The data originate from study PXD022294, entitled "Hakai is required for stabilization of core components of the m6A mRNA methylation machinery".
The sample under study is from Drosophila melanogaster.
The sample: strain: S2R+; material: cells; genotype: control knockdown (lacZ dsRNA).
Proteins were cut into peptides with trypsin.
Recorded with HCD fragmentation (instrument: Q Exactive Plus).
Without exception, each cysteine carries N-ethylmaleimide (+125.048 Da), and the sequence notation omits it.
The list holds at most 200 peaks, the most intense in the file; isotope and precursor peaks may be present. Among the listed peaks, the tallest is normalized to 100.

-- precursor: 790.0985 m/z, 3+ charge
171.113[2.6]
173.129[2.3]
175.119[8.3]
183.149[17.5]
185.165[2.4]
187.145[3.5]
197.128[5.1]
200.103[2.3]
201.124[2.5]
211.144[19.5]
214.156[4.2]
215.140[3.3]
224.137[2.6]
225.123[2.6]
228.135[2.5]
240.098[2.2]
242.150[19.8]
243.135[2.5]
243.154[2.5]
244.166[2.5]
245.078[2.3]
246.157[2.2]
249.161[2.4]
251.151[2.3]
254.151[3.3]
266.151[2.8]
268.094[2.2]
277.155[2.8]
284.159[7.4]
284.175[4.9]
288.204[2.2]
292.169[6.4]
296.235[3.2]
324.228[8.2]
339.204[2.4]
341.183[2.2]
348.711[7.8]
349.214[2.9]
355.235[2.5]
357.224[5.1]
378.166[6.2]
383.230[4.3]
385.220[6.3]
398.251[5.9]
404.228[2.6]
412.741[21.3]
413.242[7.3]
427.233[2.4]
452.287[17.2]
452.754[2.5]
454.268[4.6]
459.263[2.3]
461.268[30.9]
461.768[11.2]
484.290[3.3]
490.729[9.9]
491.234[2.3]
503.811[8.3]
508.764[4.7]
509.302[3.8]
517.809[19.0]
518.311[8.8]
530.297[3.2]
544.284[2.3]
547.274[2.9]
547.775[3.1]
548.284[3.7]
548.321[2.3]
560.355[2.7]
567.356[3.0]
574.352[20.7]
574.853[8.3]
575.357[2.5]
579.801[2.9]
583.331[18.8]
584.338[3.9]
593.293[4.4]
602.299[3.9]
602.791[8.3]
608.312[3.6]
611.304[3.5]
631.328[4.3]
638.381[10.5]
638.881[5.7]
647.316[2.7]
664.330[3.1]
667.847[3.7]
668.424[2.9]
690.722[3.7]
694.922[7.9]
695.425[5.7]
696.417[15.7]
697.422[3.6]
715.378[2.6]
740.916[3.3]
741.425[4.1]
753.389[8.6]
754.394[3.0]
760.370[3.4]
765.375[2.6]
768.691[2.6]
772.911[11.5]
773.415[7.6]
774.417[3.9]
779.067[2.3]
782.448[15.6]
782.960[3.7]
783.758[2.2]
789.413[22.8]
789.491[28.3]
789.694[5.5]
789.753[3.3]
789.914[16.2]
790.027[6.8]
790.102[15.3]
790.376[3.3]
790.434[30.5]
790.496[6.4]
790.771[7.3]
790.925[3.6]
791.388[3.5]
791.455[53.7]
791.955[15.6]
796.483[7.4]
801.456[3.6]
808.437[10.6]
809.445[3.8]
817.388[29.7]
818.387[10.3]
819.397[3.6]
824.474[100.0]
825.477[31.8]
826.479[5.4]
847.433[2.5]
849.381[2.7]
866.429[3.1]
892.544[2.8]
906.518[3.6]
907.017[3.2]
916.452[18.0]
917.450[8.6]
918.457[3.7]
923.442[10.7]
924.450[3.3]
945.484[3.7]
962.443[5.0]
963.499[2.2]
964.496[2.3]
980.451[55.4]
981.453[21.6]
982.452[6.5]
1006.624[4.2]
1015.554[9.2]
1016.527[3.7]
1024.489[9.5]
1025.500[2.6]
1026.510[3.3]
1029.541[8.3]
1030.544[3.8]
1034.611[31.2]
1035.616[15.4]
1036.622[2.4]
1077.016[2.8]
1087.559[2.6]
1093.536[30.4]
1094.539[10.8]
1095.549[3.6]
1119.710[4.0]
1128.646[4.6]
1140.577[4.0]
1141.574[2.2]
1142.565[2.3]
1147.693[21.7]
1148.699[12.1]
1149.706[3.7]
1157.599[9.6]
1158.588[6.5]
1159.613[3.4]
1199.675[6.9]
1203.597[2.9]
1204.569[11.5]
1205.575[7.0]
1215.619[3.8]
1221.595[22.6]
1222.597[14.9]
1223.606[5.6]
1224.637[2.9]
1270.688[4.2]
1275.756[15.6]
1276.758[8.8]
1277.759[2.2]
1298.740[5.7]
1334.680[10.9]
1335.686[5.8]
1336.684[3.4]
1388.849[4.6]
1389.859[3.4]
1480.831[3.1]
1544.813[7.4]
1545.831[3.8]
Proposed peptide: RLQGQLQPLIQIYGEM[+15.9949]VTHK (0.99)
Modifications: oxidation on M16
Monoisotopic mass: 2367.2733 Da
Intensity explained: 68%
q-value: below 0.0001
Precursor neutral mass: 2367.274 Da
Annotation: 173.129 -> VT-CO internal; 183.149 -> PL-CO internal; 201.124 -> VT internal; 211.144 -> PL internal; 214.156 -> LQ-CO internal; 242.150 -> LQ internal; 243.154 -> LQ internal isotope; 249.161 -> IY-CO internal; 277.155 -> IY internal; 284.175 -> y2+; 292.169 -> b5++; 324.228 -> PLI internal; 339.204 -> LQP internal; 348.711 -> b6++; 349.214 -> b6++ isotope; 355.235 -> LIQ internal; 385.220 -> y3+; 398.251 -> b3+; 404.228 -> b7-NH3++; 412.741 -> b7++; 413.242 -> b7++ isotope; 427.233 -> LQGQ internal; 452.287 -> LQPL internal; 452.754 -> b8-NH3++; 461.268 -> b8++; 461.768 -> b8++ isotope; 484.290 -> y4+; 490.729 -> y8++; 491.234 -> y8++ isotope; 509.302 -> b9-NH3++; 517.809 -> b9++; 518.311 -> b9++ isotope; 547.274 -> y9++; 547.775 -> y9++ isotope; 574.352 -> b10++; 574.853 -> b10++ isotope; 575.357 -> b10++ 2nd isotope; 583.331 -> b5+; 584.338 -> b5+ isotope; 602.299 -> y10-H2O++; 602.791 -> y10-NH3++; 611.304 -> y10++; 631.328 -> y5+; 638.381 -> b11++; 638.881 -> b11++ isotope; 667.847 -> y11++; 668.424 -> a6+; 694.922 -> b12++; 695.425 -> b12++ isotope; 696.417 -> b6+; 697.422 -> b6+ isotope; 715.378 -> y12-H2O++; 740.916 -> y13-CH4SO++; 753.389 -> y7-CH4SO+; 754.394 -> y7-CH4SO+ isotope; 760.370 -> y6+; 772.911 -> y13++; 773.415 -> y13++ isotope; 790.102 -> parent+++; 790.434 -> parent+++ isotope; 790.771 -> parent+++ 2nd isotope; 796.483 -> a7+; 817.388 -> y7+; 818.387 -> y7+ isotope; 819.397 -> y7+ 2nd isotope; 824.474 -> b7+; 825.477 -> b7+ isotope; 826.479 -> b7+ 2nd isotope; 916.452 -> y8-CH4SO+; 917.450 -> y8-CH4SO+ isotope; 918.457 -> y8-CH4SO+ 2nd isotope; 962.443 -> y8-H2O+; 980.451 -> y8+; 981.453 -> y8+ isotope; 982.452 -> y8+ 2nd isotope; 1029.541 -> y9-CH4SO+; 1030.544 -> y9-CH4SO+ isotope; 1034.611 -> b9+; 1035.616 -> b9+ isotope; 1036.622 -> b9+ 2nd isotope; 1093.536 -> y9+; 1094.539 -> y9+ isotope; 1095.549 -> y9+ 2nd isotope; 1147.693 -> b10+; 1148.699 -> b10+ isotope; 1149.706 -> b10+ 2nd isotope; 1157.599 -> y10-CH4SO+; 1204.569 -> y10-NH3+; 1205.575 -> y10-NH3+ isotope; 1221.595 -> y10+; 1222.597 -> y10+ isotope; 1223.606 -> y10+ 2nd isotope; 1270.688 -> y11-CH4SO+; 1275.756 -> b11+; 1276.758 -> b11+ isotope; 1277.759 -> b11+ 2nd isotope; 1334.680 -> y11+; 1335.686 -> y11+ isotope; 1336.684 -> y11+ 2nd isotope; 1388.849 -> b12+; 1389.859 -> b12+ isotope; 1544.813 -> y13+